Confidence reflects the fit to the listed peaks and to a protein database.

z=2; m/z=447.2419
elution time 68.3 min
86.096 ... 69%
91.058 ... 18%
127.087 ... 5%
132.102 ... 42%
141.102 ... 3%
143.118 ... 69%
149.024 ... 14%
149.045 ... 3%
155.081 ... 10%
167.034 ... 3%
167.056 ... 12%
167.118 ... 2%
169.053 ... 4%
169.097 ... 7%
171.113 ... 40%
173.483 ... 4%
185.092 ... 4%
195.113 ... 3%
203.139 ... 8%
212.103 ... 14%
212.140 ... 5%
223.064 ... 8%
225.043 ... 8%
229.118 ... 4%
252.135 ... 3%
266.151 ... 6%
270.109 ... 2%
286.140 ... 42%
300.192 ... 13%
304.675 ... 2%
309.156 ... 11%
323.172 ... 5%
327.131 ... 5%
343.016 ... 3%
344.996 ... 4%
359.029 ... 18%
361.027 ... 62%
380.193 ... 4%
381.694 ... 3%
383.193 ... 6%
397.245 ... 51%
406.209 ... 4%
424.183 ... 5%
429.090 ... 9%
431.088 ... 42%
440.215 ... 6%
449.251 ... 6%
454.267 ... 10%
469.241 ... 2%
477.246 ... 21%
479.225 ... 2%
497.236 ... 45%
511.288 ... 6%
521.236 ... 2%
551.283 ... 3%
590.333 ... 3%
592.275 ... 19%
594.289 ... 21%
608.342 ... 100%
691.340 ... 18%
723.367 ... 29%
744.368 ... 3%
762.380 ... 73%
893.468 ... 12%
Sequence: GLDPGGPPAL - near certain, 99%
Chemical formula: C40H64N10O13
Intensity explained: 74%
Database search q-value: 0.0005
Species: Homo sapiens
Annotation:
| m/z | ion |
|---|---|
| 608.342 | y7 |
| 762.380 | b9 |
| 86.096 | Imm-L/I |
| 143.118 | a2 |
| 397.245 | y4 |
| 497.236 | b6 |
| 286.140 | b3 |
| 132.102 | y1 |
| 171.113 | b2 |
| 723.367 | y8 |
| 594.289 | b7 |
| 477.246 | int PGGPPA |
| 691.340 | b8 |
| 212.103 | int PGG |
| 300.192 | y3 |
| 893.468 | p |
| 309.156 | int PGGP |
| 155.081 | int PG |
| 454.267 | y5 |
| 203.139 | y2 |
| 169.097 | int PA |
| 266.151 | int PPA |
| 511.288 | y6 |
| 440.215 | b5 |
| 383.193 | b4 |
| 127.087 | int PG-CO |
| 323.172 | int GPPA |
| 327.131 | int DPGG |
| 229.118 | int LD |
| 406.209 | int PGGPP |
| 252.135 | int GPP |
| 744.368 | b9-H2O |
| 195.113 | int PP |
| 141.102 | int PA-CO |
| 270.109 | int DPG |
| 167.118 | int PP-CO |
| 479.225 | b6-H2O |
| 469.241 | a6 |

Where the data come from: Sample species: Homo sapiens. Recorded for this sample: run type: fraction series; strain: SK-N-MC expressing HLA-A*02:01; material: cells; health: Ewing sarcoma; treatment: untreated; extract: HLA class I peptides (bb7.2 immunoprecipitation); fraction: 8. The peptides were analyzed without enzymatic digestion. Recorded on Orbitrap Fusion.